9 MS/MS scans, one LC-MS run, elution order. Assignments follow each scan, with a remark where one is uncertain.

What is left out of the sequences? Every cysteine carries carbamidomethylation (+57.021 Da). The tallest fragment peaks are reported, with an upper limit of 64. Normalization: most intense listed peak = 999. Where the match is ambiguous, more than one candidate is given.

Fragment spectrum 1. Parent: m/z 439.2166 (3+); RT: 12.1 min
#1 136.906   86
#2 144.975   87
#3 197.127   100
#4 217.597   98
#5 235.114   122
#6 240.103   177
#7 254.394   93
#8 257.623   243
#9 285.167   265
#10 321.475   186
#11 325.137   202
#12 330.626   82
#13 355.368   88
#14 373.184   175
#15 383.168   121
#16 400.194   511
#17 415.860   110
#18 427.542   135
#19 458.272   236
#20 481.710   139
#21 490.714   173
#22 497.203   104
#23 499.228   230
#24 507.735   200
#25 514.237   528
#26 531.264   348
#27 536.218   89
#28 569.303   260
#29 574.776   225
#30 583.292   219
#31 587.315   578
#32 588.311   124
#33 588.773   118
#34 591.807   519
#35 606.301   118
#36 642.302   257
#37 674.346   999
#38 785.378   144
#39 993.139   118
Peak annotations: {"458.272": "y4", "587.315": "y5 +E", "674.346": "y6 +S", "285.167": "b2 +RQ", "400.194": "b3 +D", "514.237": "b4 +N", "257.623": "b4^2+", "507.735": "b8^2+", "569.303": "y5-H2O", "785.378": "y7-NH3", "383.168": "b3-NH3", "499.228": "b8-NH3^2+", "197.127": "internal PV", "373.184": "internal SER"}
Likeliest peptide: RQDNQSERPVS [almost certain]
Formula: C51H86N20O21
Error: +0.3 ppm
Protein: Vitellogenin domain-containing protein (RvY_01091-1, A0A1D1UL60)

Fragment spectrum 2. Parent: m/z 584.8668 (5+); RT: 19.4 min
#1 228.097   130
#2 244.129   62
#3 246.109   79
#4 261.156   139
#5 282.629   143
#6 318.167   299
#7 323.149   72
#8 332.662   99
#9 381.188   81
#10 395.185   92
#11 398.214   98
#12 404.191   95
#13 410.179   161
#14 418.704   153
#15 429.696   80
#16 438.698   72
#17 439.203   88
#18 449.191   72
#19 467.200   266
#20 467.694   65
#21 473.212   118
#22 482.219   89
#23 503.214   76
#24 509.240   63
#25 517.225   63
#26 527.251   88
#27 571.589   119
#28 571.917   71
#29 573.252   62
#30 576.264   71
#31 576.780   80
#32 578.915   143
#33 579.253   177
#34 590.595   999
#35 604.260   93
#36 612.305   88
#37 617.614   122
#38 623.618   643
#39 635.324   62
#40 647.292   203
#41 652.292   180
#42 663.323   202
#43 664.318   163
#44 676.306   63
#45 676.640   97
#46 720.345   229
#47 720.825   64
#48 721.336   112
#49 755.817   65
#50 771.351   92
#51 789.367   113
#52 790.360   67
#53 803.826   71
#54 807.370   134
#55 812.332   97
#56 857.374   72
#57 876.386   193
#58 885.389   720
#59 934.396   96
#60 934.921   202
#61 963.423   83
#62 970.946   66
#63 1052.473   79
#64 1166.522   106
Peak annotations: {"261.156": "y2 +NK", "398.214": "y3 +H", "527.251": "y4 +E", "664.318": "y5 +H", "332.662": "y5^2+", "418.704": "y7^2+ +AT", "1166.522": "y11", "652.292": "y12^2+ +H", "720.825": "y13^2+ +H", "771.351": "y14^2+ +T", "571.589": "y16^3+ +GN", "885.389": "y17^2+ +G", "590.595": "y17^3+", "934.921": "y18^2+ +V", "623.618": "y18^3+", "647.292": "y19^3+ +A", "676.306": "y20^3+ +S", "323.149": "b3 +ANH", "410.179": "b4 +S", "467.200": "b5 +G", "282.629": "b6^2+ +P", "663.323": "b7 +V", "720.345": "b8 +G", "807.370": "b9 +S", "404.191": "b9^2+", "1052.473": "b12 +SSA", "244.129": "y2-NH3", "381.188": "y3-NH3", "509.240": "y4-H2O", "934.396": "y8-NH3", "449.191": "b5-H2O", "789.367": "b9-H2O", "790.360": "b9-NH3", "395.185": "b9-H2O^2+", "876.386": "b10-H2O", "438.698": "b10-H2O^2+", "963.423": "b11-H2O", "482.219": "b11-H2O^2+", "439.203": "a5", "635.324": "a7", "228.097": "internal SSA-H2O", "246.109": "internal SSA", "676.640": "y20^3+ iso1"}
Likeliest peptide: ANHSGPVGSSSAVGGNTHHGSADATHEHNK [almost certain]
Formula: C117H178N44O45
Error: -0.6 ppm
Protein: Uncharacterized protein (RvY_00942-1, A0A1D1UEJ7)

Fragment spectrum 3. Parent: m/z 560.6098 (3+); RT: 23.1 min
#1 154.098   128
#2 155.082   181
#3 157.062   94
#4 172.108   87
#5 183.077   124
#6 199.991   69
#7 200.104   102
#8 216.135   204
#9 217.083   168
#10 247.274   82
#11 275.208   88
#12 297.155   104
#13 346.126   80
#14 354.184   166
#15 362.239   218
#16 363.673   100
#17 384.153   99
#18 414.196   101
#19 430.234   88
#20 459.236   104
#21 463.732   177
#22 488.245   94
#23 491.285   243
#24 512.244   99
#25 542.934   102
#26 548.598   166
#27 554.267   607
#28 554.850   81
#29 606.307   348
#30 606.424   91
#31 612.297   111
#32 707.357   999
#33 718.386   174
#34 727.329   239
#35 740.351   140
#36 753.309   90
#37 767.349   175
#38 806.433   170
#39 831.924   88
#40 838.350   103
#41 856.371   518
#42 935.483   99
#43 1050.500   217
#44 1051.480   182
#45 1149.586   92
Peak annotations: {"275.208": "y2 +KK", "362.239": "y3 +S", "491.285": "y4 +E", "606.307": "y5 +D", "707.357": "y6 +T", "354.184": "y6^2+", "806.433": "y7 +V", "935.483": "y8 +E", "1050.500": "y9 +D", "1149.586": "y10 +V", "740.351": "y13^2+ +SDK", "200.104": "b2 +QA", "459.236": "y8-H2O^2+", "183.077": "b2-NH3", "384.153": "b4-H2O", "512.244": "b5-H2O", "612.297": "b6-NH3", "727.329": "b7-NH3", "363.673": "b7-H2O^2+", "856.371": "b8-NH3", "172.108": "a2", "554.267": "precursor-H2O^3+", "216.135": "internal SK", "217.083": "internal TD", "346.126": "internal TDE", "430.234": "internal SDKV"}
Likeliest peptide: QASDKVDEVTDESKK selected as M+1 [almost certain]
Formula: C68H115N19O30
Protein: LEA2 (RvY_18279-1, A0A1D1WA76)

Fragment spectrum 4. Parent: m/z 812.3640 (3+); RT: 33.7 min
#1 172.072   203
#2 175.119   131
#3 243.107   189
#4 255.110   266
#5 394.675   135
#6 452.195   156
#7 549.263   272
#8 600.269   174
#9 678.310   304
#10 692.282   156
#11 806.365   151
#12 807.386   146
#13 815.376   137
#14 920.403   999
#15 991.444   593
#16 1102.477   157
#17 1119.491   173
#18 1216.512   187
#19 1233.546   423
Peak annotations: {"175.119": "y1 +R", "549.263": "y5", "678.310": "y6 +E", "806.365": "y7 +Q", "920.403": "y8 +N", "991.444": "y9 +A", "1119.491": "y10 +Q", "1233.546": "y11 +N", "172.072": "b2 +GN", "243.107": "b3 +A", "394.675": "y7-H2O^2+", "452.195": "y8-NH3^2+", "1102.477": "y10-NH3", "1216.512": "y11-NH3"}
Likeliest peptide: GNAGAGGNSQSTSINQANQESTADR [highly likely]
Formula: C92H151N35O43
Error: -0.1 ppm
Protein: Uncharacterized protein (RvY_08490-2, A0A1D1VF63)

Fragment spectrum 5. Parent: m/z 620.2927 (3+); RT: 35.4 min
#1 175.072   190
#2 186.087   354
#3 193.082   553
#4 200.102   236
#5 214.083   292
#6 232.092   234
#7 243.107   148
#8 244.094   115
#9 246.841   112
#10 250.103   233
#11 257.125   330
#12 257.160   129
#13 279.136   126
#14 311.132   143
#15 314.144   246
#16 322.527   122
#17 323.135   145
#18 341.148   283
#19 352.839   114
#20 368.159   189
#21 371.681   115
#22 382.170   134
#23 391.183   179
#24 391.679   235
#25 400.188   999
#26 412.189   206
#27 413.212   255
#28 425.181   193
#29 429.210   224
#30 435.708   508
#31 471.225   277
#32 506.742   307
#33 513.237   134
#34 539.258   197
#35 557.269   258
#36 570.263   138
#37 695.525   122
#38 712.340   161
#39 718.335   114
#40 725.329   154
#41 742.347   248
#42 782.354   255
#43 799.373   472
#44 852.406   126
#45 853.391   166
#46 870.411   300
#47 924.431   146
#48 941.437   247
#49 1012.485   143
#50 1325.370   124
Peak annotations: {"193.082": "y2 +SS", "250.103": "y3 +G", "429.210": "b4", "557.269": "b5 +Q", "742.347": "b7 +GQ", "799.373": "b8 +G", "870.411": "b9 +A", "941.437": "b10 +A", "1012.485": "b11 +A", "175.072": "y2-H2O", "232.092": "y3-H2O", "341.148": "b3-NH3", "412.189": "b4-NH3", "539.258": "b5-H2O", "725.329": "b7-NH3", "782.354": "b8-NH3", "852.406": "b9-H2O", "853.391": "b9-NH3", "924.431": "b10-NH3", "186.087": "internal QG", "200.102": "internal QA", "243.107": "internal GQG", "257.125": "internal AQG", "314.144": "internal QGQ"}
Likeliest peptide: QTQAQGQGAAAGQAGAGGVGSS [highly likely]
Formula: C72H119N27O31
Error: -0.1 ppm
Protein: Uncharacterized protein (RvY_14963-1, A0A1D1W1H0)

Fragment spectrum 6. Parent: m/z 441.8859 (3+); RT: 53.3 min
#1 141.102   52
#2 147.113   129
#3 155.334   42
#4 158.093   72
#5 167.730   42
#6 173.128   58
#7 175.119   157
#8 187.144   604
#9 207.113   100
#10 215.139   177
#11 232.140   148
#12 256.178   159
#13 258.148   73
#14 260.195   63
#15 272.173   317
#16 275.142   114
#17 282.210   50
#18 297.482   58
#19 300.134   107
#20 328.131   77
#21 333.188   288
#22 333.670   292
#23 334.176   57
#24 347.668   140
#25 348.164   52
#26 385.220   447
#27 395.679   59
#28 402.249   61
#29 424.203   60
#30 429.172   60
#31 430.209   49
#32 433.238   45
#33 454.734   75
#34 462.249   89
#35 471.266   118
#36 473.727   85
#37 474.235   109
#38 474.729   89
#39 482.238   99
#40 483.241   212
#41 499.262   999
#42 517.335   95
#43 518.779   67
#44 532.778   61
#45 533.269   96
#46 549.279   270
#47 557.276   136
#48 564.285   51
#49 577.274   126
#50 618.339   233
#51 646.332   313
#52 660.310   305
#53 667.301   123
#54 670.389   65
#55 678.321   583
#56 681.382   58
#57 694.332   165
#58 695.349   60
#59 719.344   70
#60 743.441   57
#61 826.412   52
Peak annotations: {"175.119": "y1 +R", "232.140": "y2 +G", "333.188": "y3 +T", "549.279": "y5 +S(-h2o)F", "275.142": "y5^2+", "678.321": "y6 +E", "256.178": "b2 +RV", "385.220": "b3 +E", "499.262": "b4 +N", "646.332": "b5 +F", "158.093": "y1-NH3", "462.249": "y4-H2O", "660.310": "y6-H2O", "482.238": "b4-NH3", "471.266": "a4", "618.339": "a5"}
Likeliest peptide: RVENFES(-h2o)FTGR [about even] / RVENFESFT(-h2o)GR [less likely]
Same sequence; the site is what is uncertain.

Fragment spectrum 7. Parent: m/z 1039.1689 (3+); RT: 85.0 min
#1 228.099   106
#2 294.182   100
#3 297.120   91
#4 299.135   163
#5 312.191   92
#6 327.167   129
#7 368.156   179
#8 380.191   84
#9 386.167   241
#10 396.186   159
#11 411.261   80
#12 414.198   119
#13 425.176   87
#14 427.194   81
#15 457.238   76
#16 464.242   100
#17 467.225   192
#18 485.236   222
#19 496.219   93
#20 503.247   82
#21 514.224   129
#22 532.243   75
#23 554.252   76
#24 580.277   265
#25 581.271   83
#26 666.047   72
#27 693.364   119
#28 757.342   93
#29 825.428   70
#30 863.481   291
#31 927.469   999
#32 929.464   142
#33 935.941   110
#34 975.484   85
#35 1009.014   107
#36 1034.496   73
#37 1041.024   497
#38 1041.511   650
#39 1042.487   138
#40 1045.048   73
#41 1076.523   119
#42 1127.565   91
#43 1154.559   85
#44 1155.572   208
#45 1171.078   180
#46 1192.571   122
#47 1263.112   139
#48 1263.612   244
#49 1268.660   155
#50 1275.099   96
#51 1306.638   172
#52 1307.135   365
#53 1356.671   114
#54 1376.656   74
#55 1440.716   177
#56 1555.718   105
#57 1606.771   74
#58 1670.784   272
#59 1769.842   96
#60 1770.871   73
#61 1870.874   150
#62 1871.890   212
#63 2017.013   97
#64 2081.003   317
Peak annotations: {"580.277": "y5", "693.364": "y6 +L", "927.469": "y8 +PH", "464.242": "y8^2+", "1155.572": "y10 +DI", "1268.660": "y11 +I", "1440.716": "y13 +GD", "1555.718": "y14 +D", "1670.784": "y15 +D", "1769.842": "y16 +V", "1870.874": "y17 +T", "935.941": "y17^2+", "2081.003": "y19 +PI", "1041.024": "y19^2+", "1076.523": "y20^2+ +A", "1263.112": "y25^2+", "1306.638": "y26^2+ +S", "503.247": "b6", "1606.771": "y15-CH4SO", "2017.013": "y19-CH4SO", "1009.014": "y19-CH4SO^2+", "299.135": "b4-H2O", "386.167": "b5-H2O", "485.236": "b6-H2O", "757.342": "b10-H2O", "294.182": "internal PIT-H2O", "312.191": "internal PIT", "411.261": "internal PITV", "1263.612": "y25^2+ iso1", "1307.135": "y26^2+ iso1", "1871.890": "y17 iso1"}
Likeliest peptide: ASASSVSGGASTAPITVDDGDIDIPHLGQM(ox)TK selected as M+1 [highly likely]
Formula: C129H212N36O51S
Protein: Uncharacterized protein (RvY_13511-1, A0A1D1VN33)

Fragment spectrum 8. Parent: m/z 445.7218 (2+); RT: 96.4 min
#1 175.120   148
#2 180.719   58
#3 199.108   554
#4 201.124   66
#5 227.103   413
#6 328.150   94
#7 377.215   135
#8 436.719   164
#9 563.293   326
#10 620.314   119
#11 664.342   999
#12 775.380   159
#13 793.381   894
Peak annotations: {"175.120": "y1 +R", "377.215": "y3 +TT", "563.293": "y4 +W", "664.342": "y5 +T", "793.381": "y6 +E", "227.103": "b2 +PE", "328.150": "b3 +T", "775.380": "y6-H2O", "199.108": "a2", "436.719": "precursor-H2O^2+"}
Likeliest peptide: PETWTTR [almost certain]
Formula: C39H59N11O13
Error: -0.4 ppm
Protein: Vitellogenin (RvY_01073-1, A0A1D1UL42)

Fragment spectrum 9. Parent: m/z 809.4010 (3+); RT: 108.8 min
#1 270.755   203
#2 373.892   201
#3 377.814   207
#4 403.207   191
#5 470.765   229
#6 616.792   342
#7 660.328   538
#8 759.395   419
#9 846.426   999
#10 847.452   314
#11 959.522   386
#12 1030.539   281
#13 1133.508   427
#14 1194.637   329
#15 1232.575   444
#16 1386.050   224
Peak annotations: {"660.328": "y5", "759.395": "y6 +V", "846.426": "y7 +S", "1030.539": "y9 +AL", "1133.508": "b11", "1232.575": "b12 +V"}
Likeliest peptide: LLQEGSM(ox)SAEAVYALSVEELNR selected as M+1 [highly likely]
Formula: C103H169N27O38S
Protein: BRO1 domain-containing protein (RvY_06541-1, A0A1D1UZD9)

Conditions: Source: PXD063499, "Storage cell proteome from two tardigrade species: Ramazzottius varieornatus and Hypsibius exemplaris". Organisms in this study: Ramazzottius varieornatus and Hypsibius exemplaris. Two tardigrade species with different desiccation tolerance were compared by proteomics of their isolated storage cells, aiming to identify protein differences that could explain the tolerance disparity. Storage cells were isolated from starved adult animals of each species. Conditions of this sample: material: storage cells; treatment: starved 48 h. Proteolysis was carried out with trypsin. Precursors were fragmented using HCD; instrument: Orbitrap Exploris 480.